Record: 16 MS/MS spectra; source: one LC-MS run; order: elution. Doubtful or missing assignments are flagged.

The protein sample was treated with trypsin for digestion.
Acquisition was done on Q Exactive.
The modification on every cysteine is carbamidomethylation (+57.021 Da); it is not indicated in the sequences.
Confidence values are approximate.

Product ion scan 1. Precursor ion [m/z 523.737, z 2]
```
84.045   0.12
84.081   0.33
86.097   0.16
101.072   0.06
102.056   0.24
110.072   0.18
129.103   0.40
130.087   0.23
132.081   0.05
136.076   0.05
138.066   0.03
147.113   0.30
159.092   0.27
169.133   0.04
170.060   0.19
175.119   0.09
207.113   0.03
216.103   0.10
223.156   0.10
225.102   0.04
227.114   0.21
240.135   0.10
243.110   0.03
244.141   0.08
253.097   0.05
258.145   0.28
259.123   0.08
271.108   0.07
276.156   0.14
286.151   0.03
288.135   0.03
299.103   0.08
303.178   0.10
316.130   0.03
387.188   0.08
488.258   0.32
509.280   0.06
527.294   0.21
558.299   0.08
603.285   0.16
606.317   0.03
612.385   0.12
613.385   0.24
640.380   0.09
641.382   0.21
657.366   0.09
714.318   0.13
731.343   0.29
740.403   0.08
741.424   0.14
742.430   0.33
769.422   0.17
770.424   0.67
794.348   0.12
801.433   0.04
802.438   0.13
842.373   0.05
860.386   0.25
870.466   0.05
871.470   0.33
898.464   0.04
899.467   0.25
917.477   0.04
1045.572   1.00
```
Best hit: WEQDGQQR
Confidence: near certain, 99%
Elemental formula: C43H63N15O16
Monoisotopic mass: 1045.4577 Da
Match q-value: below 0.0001
Source protein: Single-stranded DNA-binding protein (ssb, A0A0B7GTN6)
Position in protein: 85-92
Measured neutral mass: 1045.459 Da
Stretches of unproven order: G5-Q6
Peaks accounted for:
ion	m/z
y4+	488.258
y6+	731.343
imm(W)	159.092
y7+	860.386
imm(E)	102.056
y5+	603.285
y6-NH3+	714.318
imm(E-H2O)	84.045
y2+	303.178
y1+	175.119
imm(Q)	101.072
y7-H2O+	842.373
a2+	288.135
y2-NH3+	286.151
b2+	316.130
Looks chimeric with: SRPVSIEEK/2 at m/z 522.79, with y1+ 147.113, b2+ 244.141, y2+ 276.156, b5+ 527.294, b6+ 640.380, b7+ 769.422, y7+ 801.433, b8+ 898.464

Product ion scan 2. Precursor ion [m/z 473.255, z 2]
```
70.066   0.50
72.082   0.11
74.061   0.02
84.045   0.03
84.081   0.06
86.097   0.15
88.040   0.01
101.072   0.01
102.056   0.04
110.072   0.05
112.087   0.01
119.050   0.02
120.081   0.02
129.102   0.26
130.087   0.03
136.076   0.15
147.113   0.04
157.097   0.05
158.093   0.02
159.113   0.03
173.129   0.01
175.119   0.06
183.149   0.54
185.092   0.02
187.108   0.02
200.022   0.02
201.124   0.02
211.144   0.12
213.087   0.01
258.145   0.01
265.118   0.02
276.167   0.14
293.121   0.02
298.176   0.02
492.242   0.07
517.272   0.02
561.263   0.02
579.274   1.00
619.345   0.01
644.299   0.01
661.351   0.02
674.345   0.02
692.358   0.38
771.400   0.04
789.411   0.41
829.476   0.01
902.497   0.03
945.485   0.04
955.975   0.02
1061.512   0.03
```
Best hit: GVPISSETR
Confidence: near certain, 99%
Elemental formula: C39H68N12O15
Monoisotopic mass: 944.4927 Da
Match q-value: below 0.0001
Measured neutral mass: 944.495 Da
Stretches of unproven order: G1-V2, S6-E7
Peaks accounted for:
ion	m/z
y5+	579.274
int PI-CO	183.149
imm(P)	70.066
y7+	789.411
y6+	692.358
a2+	129.102
imm(L/I)	86.097
y2+	276.167
int PI	211.144
imm(V)	72.082
y4+	492.242
y1+	175.119
b2+	157.097
imm(E)	102.056
imm(E-H2O)	84.045
y5-H2O+	561.263
int PIS	298.176
int IS	201.124
imm(T)	74.061
y1-NH3+	158.093
y6-H2O+	674.345
imm(R-NH3)	112.087
int IS-CO	173.129

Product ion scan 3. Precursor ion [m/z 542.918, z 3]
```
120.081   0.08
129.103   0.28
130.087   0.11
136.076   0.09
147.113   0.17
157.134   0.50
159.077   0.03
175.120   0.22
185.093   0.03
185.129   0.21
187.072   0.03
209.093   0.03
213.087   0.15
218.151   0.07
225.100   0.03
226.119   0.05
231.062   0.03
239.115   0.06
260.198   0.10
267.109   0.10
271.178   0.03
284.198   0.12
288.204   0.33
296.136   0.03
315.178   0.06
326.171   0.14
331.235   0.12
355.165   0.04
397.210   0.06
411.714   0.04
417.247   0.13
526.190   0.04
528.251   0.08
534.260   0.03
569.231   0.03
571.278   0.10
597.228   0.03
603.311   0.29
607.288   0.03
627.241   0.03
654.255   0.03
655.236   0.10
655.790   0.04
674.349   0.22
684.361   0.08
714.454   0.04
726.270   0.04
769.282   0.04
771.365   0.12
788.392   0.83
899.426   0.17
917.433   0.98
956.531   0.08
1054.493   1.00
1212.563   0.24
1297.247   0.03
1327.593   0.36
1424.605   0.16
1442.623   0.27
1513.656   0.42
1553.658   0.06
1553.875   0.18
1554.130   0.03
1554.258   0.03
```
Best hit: LADDGTHENAGEELR
Confidence: near certain, 99%
Elemental formula: C65H103N21O28
Monoisotopic mass: 1625.7281 Da
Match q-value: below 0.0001
Source protein: Protein-export membrane protein SecF (secF, A0A0B7GZZ2)
Position in protein: 184-198
Measured neutral mass: 1625.732 Da
Stretches of unproven order: G5-T6, G11-E12
Peaks accounted for:
ion	m/z
y9+	1054.493
y8+	917.433
y7+	788.392
a2+	157.134
y14+	1513.656
y12+	1327.593
y2+	288.204
y5+	603.311
y13+	1442.623
y11+	1212.563
y1+	175.120
y6+	674.349
b2+	185.129
y8-H2O+	899.426
y13-H2O+	1424.605
y3+	417.247
y7-NH3+	771.365
int HE	267.109
int TH	239.115
y12-NH3++	655.790
int GT	159.077
y2-NH3+	271.178
int AD	187.072
int DD	231.062
int GTH	296.136

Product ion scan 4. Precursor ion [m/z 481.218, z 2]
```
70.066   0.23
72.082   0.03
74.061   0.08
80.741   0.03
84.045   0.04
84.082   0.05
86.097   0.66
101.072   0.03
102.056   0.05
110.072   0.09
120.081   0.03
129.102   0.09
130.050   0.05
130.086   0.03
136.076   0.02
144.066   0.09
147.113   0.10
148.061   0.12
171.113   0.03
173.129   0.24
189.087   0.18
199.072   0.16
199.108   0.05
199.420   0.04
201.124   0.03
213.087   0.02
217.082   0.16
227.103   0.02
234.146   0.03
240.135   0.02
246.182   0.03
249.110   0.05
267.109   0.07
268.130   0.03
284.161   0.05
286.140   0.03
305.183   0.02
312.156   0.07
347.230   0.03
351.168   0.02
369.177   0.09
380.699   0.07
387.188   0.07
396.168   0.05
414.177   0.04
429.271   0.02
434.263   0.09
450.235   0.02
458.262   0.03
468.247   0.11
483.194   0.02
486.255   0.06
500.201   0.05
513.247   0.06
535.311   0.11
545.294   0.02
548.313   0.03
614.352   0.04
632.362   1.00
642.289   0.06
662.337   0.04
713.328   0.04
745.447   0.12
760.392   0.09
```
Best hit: HEFVEATE
Confidence: very likely, 90%
Elemental formula: C42H60N10O16
Monoisotopic mass: 960.4189 Da
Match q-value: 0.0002
Source protein: DUF2147 domain-containing protein (FUT82_13195, A0A0B7GRJ3)
Position in protein: 173-180
Measured neutral mass: 960.421 Da
Stretches of unproven order: H1-E2
Peaks accounted for:
ion	m/z
y1+	148.061
imm(H)	110.072
imm(T)	74.061
b2+	267.109
b4+	513.247
b5+	642.289
y2+	249.110
imm(E)	102.056
y1-H2O+	130.050
b3-H2O+	396.168
b3+	414.177
imm(E-H2O)	84.045
b6+	713.328
imm(V)	72.082
imm(F)	120.081
Looks chimeric with: DTLPTSTVK/2 at m/z 481.26, with y1+ 147.113, b2+ 217.082, y2+ 246.182, y3+ 347.230, y4+ 434.263, y5+ 535.311, y6+ 632.362, y7+ 745.447

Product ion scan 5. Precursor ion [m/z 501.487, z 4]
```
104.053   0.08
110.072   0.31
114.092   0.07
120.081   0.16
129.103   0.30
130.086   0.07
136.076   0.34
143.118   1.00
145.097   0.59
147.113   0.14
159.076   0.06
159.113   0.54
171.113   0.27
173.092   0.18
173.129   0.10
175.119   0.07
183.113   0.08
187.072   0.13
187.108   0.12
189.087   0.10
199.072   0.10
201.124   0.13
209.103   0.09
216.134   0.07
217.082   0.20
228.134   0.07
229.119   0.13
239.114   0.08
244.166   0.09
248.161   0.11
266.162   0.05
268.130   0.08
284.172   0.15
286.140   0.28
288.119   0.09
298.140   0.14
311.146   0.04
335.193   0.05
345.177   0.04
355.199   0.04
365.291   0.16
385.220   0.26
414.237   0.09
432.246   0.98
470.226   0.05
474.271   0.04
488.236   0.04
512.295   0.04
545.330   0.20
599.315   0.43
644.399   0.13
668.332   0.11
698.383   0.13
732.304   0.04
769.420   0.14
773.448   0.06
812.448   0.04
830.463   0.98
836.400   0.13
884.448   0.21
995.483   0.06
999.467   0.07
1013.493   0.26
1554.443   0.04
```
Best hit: SVLDAMCAHAAAHHADTPK
Confidence: toss-up, 60%
Measured neutral mass: 2001.919 Da
Peaks accounted for:
ion	m/z
a2+	159.113
imm(H)	110.072
y1-H2O+	129.103
y1+	147.113
b2+	187.108
y6+	668.332
y2+	244.166
imm(M)	104.053
y1-NH3+	130.086
Looks chimeric with: TADTVEDAVVDTHK/3 at m/z 500.91, with b2+ 173.092, y2+ 284.172, b3+ 288.119, y3+ 385.220, b5+ 488.236, y5+ 599.315, y6+ 698.383, b7+ 732.304, y7+ 769.420, y8+ 884.448, y9+ 1013.493

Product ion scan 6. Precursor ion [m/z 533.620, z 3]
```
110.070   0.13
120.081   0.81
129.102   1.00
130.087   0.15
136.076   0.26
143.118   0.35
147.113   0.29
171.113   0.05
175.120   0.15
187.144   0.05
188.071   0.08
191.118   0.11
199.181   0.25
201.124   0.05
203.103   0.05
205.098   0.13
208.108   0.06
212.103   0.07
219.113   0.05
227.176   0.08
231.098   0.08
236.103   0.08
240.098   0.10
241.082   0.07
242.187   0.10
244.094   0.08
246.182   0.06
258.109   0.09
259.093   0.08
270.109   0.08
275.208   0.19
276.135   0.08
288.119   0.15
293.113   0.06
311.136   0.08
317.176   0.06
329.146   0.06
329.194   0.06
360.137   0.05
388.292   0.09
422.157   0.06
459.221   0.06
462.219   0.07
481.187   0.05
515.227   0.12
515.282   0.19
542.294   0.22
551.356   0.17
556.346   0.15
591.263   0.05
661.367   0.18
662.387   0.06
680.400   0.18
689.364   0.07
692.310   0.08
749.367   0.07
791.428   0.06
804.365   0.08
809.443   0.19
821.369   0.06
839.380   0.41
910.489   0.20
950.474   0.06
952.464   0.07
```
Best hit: GIKNEFTEEYLKK
Confidence: near certain, 99%
Elemental formula: C73H115N17O23
Monoisotopic mass: 1597.8352 Da
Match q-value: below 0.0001
Measured neutral mass: 1597.838 Da
Stretches of unproven order: G1-I2, K3-E5
Peaks accounted for:
ion	m/z
y1-H2O+	129.102
imm(F)	120.081
a2+	143.118
y1+	147.113
imm(Y)	136.076
b5+	542.294
y7+	910.489
y6+	809.443
y2+	275.208
y5+	680.400
a6+	661.367
y4+	551.356
y1-NH3+	130.087
y3+	388.292
b6+	689.364
y5-H2O+	662.387
y6-H2O+	791.428
int EEY	422.157
b2+	171.113
Looks chimeric with: IIFTEGEEK/2 at m/z 533.28, with b2+ 227.176, y4+ 462.219, y5+ 591.263, y6+ 692.310, y7+ 839.380, y8+ 952.464

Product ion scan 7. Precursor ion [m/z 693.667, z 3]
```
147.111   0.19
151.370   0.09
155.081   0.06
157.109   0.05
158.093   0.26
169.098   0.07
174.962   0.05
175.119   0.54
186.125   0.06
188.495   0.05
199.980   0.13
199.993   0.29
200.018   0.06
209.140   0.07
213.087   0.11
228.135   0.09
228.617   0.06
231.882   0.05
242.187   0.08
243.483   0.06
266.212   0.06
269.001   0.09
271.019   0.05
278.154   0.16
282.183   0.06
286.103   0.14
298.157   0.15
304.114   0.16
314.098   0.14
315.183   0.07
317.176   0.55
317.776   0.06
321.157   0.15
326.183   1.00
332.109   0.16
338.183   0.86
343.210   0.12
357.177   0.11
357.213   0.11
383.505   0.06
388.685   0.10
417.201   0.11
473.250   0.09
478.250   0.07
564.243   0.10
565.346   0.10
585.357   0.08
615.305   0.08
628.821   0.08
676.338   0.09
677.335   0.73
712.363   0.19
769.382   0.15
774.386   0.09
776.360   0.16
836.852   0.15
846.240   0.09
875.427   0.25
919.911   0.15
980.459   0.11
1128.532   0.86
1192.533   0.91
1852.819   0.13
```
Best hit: IKDSEWKPDFGPAEM[Oxidation]NAK
Confidence: very likely, 90%
Elemental formula: C92H139N23O30S
Monoisotopic mass: 2077.9779 Da
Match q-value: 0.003
Source protein: glutamate formimidoyltransferase (ftcD, A0A0B7GVZ6)
Position in protein: 151-168
Measured neutral mass: 2077.979 Da
Stretches of unproven order: I1-K2, S4-K7, P8-D9, P12-A17
Peaks accounted for:
ion	m/z
y11+	1192.533
y11-CH4SO+	1128.532
y1+	147.111
y7-CH4SO+	712.363
y7+	776.360
y8-CH4SO+	769.382
b3+	357.213
y8++	417.201
y9+	980.459
y7++	388.685
b2+	242.187
b10-NH3++	615.305

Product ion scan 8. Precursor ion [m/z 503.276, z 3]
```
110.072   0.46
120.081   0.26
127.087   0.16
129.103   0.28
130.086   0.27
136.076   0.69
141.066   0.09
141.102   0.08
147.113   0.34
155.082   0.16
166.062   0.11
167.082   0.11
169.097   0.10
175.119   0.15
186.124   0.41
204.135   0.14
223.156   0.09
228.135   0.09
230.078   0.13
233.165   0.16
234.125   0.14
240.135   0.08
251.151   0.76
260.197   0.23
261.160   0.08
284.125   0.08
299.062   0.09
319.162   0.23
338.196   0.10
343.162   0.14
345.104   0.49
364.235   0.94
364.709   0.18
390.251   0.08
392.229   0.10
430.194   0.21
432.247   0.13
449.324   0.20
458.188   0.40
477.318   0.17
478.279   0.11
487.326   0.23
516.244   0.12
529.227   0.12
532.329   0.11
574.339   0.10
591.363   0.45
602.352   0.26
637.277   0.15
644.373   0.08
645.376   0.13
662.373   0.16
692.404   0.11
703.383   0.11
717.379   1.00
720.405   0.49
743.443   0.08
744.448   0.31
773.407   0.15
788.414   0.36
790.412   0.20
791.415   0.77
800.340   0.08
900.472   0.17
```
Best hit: LHLLNEADDNLIK
Confidence: near certain, 99%
Elemental formula: C66H110N18O22
Monoisotopic mass: 1506.8042 Da
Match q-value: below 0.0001
Measured neutral mass: 1506.806 Da
Stretches of unproven order: L1-H2, N10-L11
Peaks accounted for:
ion	m/z
y6+	717.379
b3+	364.235
b2+	251.151
b6+	720.405
int DDN	345.104
imm(H)	110.072
b5+	591.363
int DDNL	458.188
y7+	788.414
y1+	147.113
y1-H2O+	129.103
y1-NH3+	130.086
y5+	602.352
y4+	487.326
y2+	260.197
a4+	449.324
b4+	477.318
int DNL	343.162
int DN	230.078
int HLLN	478.279
b6-NH3+	703.383
b5-NH3+	574.339
a2+	223.156
int LN	228.135

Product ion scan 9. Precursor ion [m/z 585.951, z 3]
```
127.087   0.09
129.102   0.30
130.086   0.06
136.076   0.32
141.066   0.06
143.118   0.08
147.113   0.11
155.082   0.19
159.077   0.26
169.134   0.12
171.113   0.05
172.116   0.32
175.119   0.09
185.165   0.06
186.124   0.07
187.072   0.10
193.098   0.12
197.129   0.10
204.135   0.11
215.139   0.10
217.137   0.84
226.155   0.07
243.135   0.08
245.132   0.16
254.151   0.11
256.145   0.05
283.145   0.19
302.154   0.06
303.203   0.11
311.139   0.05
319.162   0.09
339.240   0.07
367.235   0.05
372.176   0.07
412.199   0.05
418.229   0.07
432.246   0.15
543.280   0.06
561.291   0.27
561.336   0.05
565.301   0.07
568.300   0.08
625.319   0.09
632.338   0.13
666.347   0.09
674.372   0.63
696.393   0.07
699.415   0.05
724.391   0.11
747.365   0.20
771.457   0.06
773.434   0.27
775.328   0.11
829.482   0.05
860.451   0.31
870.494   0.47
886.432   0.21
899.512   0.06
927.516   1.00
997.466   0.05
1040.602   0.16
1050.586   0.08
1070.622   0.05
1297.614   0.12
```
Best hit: DASGKPWQGYTFVGDK
Confidence: near certain, 98%
Elemental formula: C80H114N20O25
Monoisotopic mass: 1754.8264 Da
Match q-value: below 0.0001
Measured neutral mass: 1754.831 Da
Stretches of unproven order: D1-A2, S3-K5, P6-Q8, G9-Y10, G14-D15
Peaks accounted for:
ion	m/z
imm(Y)	136.076
y1-H2O+	129.102
a2+	159.077
y8+	886.432
y11+	1297.614
y1+	147.113
b2+	187.072
y6+	666.347
y3+	319.162
y4+	418.229
y5+	565.301
y1-NH3+	130.086
y9-NH3+	997.466
Looks chimeric with: MLGPVIEEVGK/2 at m/z 586.32, with y2+ 204.135, b2+ 245.132, b3+ 302.154, y3+ 303.203, y4+ 432.246, y5+ 561.291, y6+ 674.372, y8+ 870.494, y9+ 927.516, y10+ 1040.602

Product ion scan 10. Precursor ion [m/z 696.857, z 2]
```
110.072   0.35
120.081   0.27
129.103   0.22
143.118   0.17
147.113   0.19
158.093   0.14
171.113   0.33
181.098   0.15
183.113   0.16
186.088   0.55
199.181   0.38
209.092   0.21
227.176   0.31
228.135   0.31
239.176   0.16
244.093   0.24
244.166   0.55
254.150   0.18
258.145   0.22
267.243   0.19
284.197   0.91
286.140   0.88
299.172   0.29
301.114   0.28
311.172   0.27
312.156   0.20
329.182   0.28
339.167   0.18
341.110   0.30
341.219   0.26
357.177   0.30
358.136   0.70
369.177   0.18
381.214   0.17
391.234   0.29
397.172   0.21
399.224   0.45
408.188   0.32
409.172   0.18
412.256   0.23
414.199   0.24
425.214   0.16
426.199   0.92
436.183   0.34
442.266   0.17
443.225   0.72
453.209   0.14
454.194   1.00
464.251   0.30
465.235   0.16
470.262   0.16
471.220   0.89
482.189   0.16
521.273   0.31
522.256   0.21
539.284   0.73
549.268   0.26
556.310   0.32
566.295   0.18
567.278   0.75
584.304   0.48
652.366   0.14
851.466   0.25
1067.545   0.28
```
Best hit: EPVSEEAFLFPK
Confidence: very likely, 90%
Elemental formula: C66H97N13O20
Monoisotopic mass: 1391.6973 Da
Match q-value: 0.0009
Source protein: Transcription antitermination protein NusB (nusB, A0A0B7GU81)
Position in protein: 39-50
Measured neutral mass: 1391.699 Da
Stretches of unproven order: E1-V3, S4-E5, E6-L9
Peaks accounted for:
ion	m/z
y2+	244.166
y3+	391.234
y9+	1067.545
imm(F)	120.081
y7+	851.466
y1-H2O+	129.103
b2-H2O+	209.092
y1+	147.113

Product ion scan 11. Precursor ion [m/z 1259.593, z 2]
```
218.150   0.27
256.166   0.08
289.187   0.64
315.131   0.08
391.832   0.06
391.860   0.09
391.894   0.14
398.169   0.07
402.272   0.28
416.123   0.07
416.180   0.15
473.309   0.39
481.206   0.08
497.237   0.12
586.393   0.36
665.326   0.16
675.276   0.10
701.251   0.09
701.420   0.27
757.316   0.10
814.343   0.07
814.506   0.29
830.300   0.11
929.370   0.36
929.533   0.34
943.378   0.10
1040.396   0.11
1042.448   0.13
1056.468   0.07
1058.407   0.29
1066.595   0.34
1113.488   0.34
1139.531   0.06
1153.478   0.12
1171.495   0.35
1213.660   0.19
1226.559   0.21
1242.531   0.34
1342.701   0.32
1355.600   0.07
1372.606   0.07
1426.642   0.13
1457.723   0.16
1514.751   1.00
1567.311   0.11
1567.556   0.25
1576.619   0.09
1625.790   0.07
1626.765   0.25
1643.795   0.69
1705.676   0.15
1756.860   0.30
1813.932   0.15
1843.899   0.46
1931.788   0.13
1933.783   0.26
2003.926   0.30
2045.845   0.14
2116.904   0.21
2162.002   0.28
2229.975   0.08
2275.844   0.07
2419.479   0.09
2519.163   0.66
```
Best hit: AAVDGTCSIEGDEFHDIDIAIAAK
Confidence: near certain, 99%
Elemental formula: C107H168N28O40S
Monoisotopic mass: 2517.1693 Da
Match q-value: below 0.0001
Measured neutral mass: 2517.171 Da
Stretches of unproven order: A1-D4, G5-T6, A23-K24
Peaks accounted for:
ion	m/z
y14+	1514.751
y15+	1643.795
y3+	289.187
y17+	1843.899
y5+	473.309
y6+	586.393
y10+	1066.595
y9+	929.533
y12+	1342.701
y18+	2003.926
y16+	1756.860
y8+	814.506
y4+	402.272
y20+	2162.002
y7+	701.420
y2+	218.150
y15-NH3+	1626.765
b20+	2116.904
y11+	1213.660
y13+	1457.723
b6-H2O+	497.237
b7+	675.276
int HDID	481.206
b21+	2229.975
int AIA	256.166
y15-H2O+	1625.790

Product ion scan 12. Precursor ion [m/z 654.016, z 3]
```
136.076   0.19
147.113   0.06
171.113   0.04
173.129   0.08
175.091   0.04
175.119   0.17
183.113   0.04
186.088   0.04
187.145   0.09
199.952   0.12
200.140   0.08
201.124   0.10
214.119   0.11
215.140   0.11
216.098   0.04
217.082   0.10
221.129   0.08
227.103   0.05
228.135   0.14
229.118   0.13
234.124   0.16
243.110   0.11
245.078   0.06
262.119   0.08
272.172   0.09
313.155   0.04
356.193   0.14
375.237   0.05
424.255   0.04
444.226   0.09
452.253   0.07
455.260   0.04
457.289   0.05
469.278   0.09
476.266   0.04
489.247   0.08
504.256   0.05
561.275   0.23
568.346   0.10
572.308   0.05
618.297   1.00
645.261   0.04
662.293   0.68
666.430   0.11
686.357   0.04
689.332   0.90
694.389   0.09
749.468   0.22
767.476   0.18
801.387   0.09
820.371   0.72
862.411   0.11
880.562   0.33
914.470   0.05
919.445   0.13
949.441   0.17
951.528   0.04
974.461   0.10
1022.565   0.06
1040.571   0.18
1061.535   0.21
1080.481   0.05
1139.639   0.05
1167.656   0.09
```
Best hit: RPVTIVTLMSSLPETCR
Confidence: very likely, 90%
Elemental formula: C83H146N24O26S2
Monoisotopic mass: 1959.0282 Da
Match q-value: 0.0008
Source protein: Beta-glucuronidase (uidA, A0AAE6IRN6)
Position in protein: 449-465
Measured neutral mass: 1959.026 Da
Stretches of unproven order: R1-V6, S11-L12, P13-C16
Peaks accounted for:
ion	m/z
y5+	662.293
b8+	880.562
b7-H2O+	749.468
b7+	767.476
y1+	175.119
y8+	949.441
y7+	862.411
b6+	666.430
b11-H2O+	1167.656
b7-H2O++	375.237
y9+	1080.481
y5-NH3+	645.261
Looks chimeric with: LGGQIVGSISGAVMAGGSQNR/3 at m/z 653.67, with b2+ 171.113, b3+ 228.135, b4+ 356.193, b5+ 469.278, y4+ 504.256, y5+ 561.275, b6+ 568.346, y6+ 618.297, y7+ 689.332, y8+ 820.371, y9+ 919.445, b12+ 1040.571, b13+ 1139.639

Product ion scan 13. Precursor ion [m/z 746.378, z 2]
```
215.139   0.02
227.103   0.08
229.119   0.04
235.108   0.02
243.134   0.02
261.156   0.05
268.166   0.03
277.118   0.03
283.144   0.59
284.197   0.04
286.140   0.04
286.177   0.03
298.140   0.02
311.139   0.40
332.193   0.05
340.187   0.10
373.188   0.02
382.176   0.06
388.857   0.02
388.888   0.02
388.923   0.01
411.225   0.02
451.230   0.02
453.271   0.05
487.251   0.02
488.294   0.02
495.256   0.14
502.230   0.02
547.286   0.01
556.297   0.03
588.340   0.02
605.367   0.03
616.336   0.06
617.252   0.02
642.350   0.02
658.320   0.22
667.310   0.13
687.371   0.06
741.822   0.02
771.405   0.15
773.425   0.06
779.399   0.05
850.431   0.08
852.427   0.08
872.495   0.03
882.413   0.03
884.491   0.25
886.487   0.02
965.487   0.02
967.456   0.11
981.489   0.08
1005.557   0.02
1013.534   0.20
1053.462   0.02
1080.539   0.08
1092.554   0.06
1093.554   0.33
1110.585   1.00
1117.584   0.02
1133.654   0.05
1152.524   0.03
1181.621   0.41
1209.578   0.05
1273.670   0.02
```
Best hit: QPGDLFEAYLPNK
Confidence: likely, 70%
Measured neutral mass: 1490.741 Da
Peaks accounted for:
ion	m/z
b3+	283.144
b6+	658.320
y8+	981.489
y2+	261.156
Looks chimeric with: IIAGFEHPDEGIVAFDGVNMVGIDANKR/4 at m/z 746.88, with y4+ 488.294, y7+ 773.425, y8+ 872.495, y10+ 1117.584, y12+ 1273.670

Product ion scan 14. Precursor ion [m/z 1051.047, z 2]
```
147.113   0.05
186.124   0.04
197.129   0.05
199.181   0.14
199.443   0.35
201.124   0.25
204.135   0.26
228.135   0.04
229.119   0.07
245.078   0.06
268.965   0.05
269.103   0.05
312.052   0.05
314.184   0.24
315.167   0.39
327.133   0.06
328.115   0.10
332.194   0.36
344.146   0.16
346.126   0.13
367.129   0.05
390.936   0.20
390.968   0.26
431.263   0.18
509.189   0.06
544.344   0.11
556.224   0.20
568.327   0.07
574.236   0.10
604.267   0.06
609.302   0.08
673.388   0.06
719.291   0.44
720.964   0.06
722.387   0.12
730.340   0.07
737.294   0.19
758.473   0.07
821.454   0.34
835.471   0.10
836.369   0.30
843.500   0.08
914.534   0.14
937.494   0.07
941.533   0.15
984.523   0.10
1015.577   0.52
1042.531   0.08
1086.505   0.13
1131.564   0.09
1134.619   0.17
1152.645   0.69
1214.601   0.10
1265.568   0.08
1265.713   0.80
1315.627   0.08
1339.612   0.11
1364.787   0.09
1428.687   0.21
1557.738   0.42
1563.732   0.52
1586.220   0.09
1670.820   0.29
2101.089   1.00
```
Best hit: DIDETYVIHTAGLELVQGK
Confidence: near certain, 99%
Elemental formula: C93H149N23O32
Monoisotopic mass: 2100.0739 Da
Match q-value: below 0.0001
Source protein: Flagellar hook-associated protein 1 (flgK, A0A0B7GSY7)
Position in protein: 229-247
Measured neutral mass: 2100.079 Da
Stretches of unproven order: D1-I2, E4-T5
Peaks accounted for:
ion	m/z
precursor+	2101.089
y12+	1265.713
y11+	1152.645
y10+	1015.577
b6-H2O+	719.291
b14+	1557.738
y3-NH3+	315.167
y3+	332.194
b7+	836.369
b15+	1670.820
y2+	204.135
a2+	201.124
y3-H2O+	314.184
b13+	1428.687
b5-H2O+	556.224
b6+	737.294
y4+	431.263
y11-H2O+	1134.619
b3+	344.146
y9+	914.534
b9+	1086.505
int DET	346.126
y5+	544.344
int DET-H2O	328.115
b5+	574.236
y18-H2O++	984.523
y13+	1364.787
precursor-NH3++	1042.531
b12+	1315.627
y8+	843.500
b2+	229.119
int DETY	509.189
y6+	673.388
int DE	245.078
y1+	147.113
int VQ	228.135
y2-H2O+	186.124

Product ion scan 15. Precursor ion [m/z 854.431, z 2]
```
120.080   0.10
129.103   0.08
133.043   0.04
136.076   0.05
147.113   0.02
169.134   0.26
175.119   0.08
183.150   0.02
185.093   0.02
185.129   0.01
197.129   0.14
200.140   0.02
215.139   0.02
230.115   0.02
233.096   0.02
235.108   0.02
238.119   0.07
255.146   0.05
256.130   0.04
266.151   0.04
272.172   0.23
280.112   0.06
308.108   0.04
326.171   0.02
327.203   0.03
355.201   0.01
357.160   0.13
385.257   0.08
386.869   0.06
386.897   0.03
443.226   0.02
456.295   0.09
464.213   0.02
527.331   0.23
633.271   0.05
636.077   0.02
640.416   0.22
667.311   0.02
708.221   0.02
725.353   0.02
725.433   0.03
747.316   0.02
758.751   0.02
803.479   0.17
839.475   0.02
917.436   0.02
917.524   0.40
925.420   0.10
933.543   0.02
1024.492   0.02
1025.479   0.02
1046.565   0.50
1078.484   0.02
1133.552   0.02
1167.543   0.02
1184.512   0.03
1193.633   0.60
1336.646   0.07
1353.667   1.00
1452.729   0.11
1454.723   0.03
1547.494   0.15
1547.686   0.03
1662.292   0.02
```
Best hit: ASPVCFENYIAAIPR
Confidence: near certain, 99%
Elemental formula: C77H118N20O22S
Monoisotopic mass: 1706.8450 Da
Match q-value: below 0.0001
Measured neutral mass: 1706.847 Da
Stretches of unproven order: A1-P3
Peaks accounted for:
ion	m/z
y11+	1353.667
y10+	1193.633
y9+	1046.565
y8+	917.524
int PV-CO	169.134
y2+	272.172
y5+	527.331
y6+	640.416
y7+	803.479
int PV	197.129
int PVC	357.160
y12+	1452.729
imm(F)	120.080
y4+	456.295
y1+	175.119
y3+	385.257
y11-NH3+	1336.646
b3-H2O+	238.119
int CF-CO	280.112
int PVCFE	633.271
imm(Y)	136.076
y2-NH3+	255.146
b3+	256.130
imm(C(cam))	133.043
int CF	308.108
a4+	327.203
int SP	185.093
int PVCFEN	747.316
b4+	355.201
int IA	185.129

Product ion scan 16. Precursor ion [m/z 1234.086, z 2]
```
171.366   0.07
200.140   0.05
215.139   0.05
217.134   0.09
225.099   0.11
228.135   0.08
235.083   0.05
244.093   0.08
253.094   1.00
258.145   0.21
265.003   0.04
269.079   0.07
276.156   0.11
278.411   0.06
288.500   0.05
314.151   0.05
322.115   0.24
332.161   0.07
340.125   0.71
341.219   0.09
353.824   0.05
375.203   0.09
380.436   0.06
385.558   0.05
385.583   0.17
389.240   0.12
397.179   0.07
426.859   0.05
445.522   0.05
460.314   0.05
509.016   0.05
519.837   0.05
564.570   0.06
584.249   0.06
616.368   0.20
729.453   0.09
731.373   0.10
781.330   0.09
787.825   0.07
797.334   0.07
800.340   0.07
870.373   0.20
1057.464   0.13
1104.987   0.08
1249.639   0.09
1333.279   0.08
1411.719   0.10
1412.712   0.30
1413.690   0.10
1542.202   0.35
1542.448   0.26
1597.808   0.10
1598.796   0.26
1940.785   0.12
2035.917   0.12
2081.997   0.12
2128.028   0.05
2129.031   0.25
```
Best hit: DHSPFSQAWYENEFINLIEK
Confidence: very likely, 90%
Elemental formula: C114H159N27O35
Monoisotopic mass: 2466.1492 Da
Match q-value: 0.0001
Source protein: Uncharacterized protein (FUT82_16430, A0A0B7GTY8)
Position in protein: 48-67
Measured neutral mass: 2466.157 Da
Stretches of unproven order: D1-H2, P4-F5, S6-A8, Y10-F14, N16-L17, E19-K20
Peaks accounted for:
ion	m/z
b2+	253.094
b3+	340.125
b3-H2O+	322.115
y2-H2O+	258.145
b8+	870.373
y5+	616.368
y3+	389.240
y2+	276.156
a2+	225.099
y11+	1411.719
y12+	1597.808
y6+	729.453
b7-H2O+	781.330
int INL	341.219
int FIN	375.203
int EN	244.093
int IN	228.135
int SPF	332.161
b5+	584.249
int SPF-H2O	314.151
y17+	2128.028
int IN-CO	200.140
b2-H2O+	235.083